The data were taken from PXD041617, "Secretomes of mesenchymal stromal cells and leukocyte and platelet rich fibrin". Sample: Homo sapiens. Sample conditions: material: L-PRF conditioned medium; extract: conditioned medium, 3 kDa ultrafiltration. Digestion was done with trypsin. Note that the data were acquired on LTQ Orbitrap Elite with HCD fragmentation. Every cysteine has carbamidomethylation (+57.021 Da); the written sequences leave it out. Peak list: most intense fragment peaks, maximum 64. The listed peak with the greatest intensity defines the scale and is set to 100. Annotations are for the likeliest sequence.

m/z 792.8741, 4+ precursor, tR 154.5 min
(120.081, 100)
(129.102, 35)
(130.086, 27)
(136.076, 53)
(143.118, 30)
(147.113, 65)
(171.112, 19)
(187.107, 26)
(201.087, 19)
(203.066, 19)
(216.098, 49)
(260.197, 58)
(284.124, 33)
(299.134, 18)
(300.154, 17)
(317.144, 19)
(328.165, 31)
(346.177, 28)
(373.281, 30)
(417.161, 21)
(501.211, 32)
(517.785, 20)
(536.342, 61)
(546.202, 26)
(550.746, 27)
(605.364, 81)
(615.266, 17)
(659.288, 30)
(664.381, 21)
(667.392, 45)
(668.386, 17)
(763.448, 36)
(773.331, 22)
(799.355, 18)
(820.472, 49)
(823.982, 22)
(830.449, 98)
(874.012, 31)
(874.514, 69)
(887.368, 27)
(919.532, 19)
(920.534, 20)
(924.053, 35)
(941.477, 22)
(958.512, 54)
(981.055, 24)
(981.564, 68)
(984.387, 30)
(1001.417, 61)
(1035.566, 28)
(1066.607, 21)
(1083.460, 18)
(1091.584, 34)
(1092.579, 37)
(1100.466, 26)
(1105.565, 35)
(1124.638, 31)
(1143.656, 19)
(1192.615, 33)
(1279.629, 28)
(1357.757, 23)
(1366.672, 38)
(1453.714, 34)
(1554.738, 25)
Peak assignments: y1 147.113, y2 260.197, y3 373.281, y4 536.342, y5 667.392, y6 830.449, y7 958.512, y8 1105.565, y9 1192.615, y10 1279.629, y11 1366.672, y12 1453.714, y13 1554.738, b2 203.066, b4 417.161, b5 546.202, b6 659.288, b7 773.331, b8 887.368, b9 1001.417, b10 1100.466, y1-18 129.102, y1-17 130.086, y7-17 941.477, b3-18 284.124, b9-17 984.387, b10-17 1083.460, int AV-28 143.118, int AV 171.112, int SV 187.107, int EA 201.087, int SQ 216.098, int SQT-18 299.134, int VEA 300.154, int SQT 317.144, imm. F 120.081, imm. Y 136.076
Candidate: N(deam)SVDELNNNVEAVSQTSSSSFQYMYLLK (0.95)
Modified residues: deamidation on N1; Molecular formula: C136H210N34O51S; Calculated mass: 3167.4605 Da; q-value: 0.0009; Protein: Fibrinogen beta chain (FGB, P02675); Position in protein: 125-152; Measured neutral mass: 3167.467 Da; Residues whose order the peaks leave open: N1-S2, V3-D4, E11-Q15